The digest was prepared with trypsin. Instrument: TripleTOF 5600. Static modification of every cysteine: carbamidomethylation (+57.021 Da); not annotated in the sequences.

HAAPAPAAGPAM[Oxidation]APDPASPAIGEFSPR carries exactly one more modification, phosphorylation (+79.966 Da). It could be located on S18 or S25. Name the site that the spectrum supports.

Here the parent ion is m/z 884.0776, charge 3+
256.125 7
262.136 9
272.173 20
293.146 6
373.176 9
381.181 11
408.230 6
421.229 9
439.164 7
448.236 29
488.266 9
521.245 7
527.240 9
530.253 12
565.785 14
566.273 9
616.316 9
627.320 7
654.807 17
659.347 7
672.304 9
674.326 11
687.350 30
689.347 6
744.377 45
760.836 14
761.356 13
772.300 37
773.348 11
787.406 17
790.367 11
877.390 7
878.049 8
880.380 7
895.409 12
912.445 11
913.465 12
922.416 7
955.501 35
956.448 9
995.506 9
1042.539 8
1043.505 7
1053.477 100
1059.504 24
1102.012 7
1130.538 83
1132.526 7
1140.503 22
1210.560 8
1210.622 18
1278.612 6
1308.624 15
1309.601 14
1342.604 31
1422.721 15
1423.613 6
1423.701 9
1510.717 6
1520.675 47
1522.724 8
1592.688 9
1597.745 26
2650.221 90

A fit to y_9++ at 527.240, y_6+ at 772.300 and b_18+ at 1597.745 is obtained with S25 and not with S18. Site: S25. Peptide: HAAPAPAAGPAM[Oxidation]APDPASPAIGEFS[Phospho]PR.

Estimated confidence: 0.99
Identified fragments: y_2+ 272.17; y_3+ 439.16; y_6+ 772.30; y_9+ 1053.48; y_9++ 527.24; y_10+ 1140.50; y_12+ 1308.62; y_12++ 654.81; y_13+ 1423.61; y_14+ 1520.68; y_14++ 760.84; y_22++ 1102.01; b_5+ 448.24; b_7+ 616.32; b_8+ 687.35; b_9+ 744.38; b_12+ 1059.50; b_12++ 530.25; b_13+ 1130.54; b_13++ 565.79; b_15+ 1342.60; b_17+ 1510.72; b_18+ 1597.75; y_4-H3PO4+ 488.27; y_6-H3PO4+ 674.33; y_7-H3PO4+ 787.41; y_9-H3PO4+ 955.50; y_10-H3PO4+ 1042.54; y_12-H3PO4+ 1210.62; y_14-H3PO4+ 1422.72; b_12-CH4SO+ 995.51; b_12-H2O++ 521.25; b_15-CH4SO+ 1278.61; b_18-H2O++ 790.37; parent+ 2650.22